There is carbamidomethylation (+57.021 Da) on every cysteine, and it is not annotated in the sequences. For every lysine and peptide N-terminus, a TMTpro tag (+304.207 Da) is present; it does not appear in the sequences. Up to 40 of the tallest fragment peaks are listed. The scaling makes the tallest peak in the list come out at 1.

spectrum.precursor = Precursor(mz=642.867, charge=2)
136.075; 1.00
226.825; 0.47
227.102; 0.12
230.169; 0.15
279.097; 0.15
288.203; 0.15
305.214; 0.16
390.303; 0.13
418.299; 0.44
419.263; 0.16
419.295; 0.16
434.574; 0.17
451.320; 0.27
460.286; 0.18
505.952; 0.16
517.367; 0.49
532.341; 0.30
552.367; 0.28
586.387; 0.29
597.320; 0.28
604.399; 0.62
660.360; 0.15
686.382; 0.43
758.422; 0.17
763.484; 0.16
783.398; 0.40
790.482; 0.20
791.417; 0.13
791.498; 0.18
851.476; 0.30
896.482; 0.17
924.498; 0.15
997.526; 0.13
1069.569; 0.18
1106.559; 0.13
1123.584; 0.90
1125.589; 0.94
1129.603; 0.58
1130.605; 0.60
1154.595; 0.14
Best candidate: EYWLTIR (confidence 0.95)
PTMs: only the fixed ones
Elemental formula: C55[13C]7H94N12[15N]2O15
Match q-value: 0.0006
Species: Bdellovibrio bacteriovorus
Peak annotations: imm. Y at 136.075 | y2 at 288.203 | intact tag at 305.214 | b2 at 597.320 | b3 at 783.398 | y6 at 851.476 | b4 at 896.482 | b5 at 997.526

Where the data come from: Source species: Bdellovibrio bacteriovorus HD100. Enzymatic digestion was performed using trypsin. Instrument for these spectra: Orbitrap Fusion Lumos.